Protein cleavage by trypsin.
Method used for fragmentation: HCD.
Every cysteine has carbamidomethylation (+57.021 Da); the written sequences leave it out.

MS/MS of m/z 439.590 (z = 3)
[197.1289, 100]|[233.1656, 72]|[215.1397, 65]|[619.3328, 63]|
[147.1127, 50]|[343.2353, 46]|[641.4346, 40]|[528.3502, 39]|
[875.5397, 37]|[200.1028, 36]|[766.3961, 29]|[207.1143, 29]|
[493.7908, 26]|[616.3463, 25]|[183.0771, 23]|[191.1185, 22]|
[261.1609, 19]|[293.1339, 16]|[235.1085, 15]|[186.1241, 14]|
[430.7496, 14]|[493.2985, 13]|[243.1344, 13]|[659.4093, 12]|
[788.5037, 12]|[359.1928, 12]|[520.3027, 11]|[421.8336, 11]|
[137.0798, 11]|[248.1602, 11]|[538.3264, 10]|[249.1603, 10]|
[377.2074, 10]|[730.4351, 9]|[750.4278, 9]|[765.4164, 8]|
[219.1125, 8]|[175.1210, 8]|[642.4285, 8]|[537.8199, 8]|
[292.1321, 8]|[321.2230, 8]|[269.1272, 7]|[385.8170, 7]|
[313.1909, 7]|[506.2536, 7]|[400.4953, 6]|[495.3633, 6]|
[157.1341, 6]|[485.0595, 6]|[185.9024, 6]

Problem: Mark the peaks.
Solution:
ion	m/z
y1	147.1127
y3	343.2353
y5	528.3502
y6	641.4346
y6++	321.2230
y7	788.5037
y8	875.5397
y10++	537.8199
b2	243.1344
y9-H2O++	493.2985
y9-NH3++	493.7908
a2	215.1397

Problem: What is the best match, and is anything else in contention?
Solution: EIAQSFLGKPVK (firm)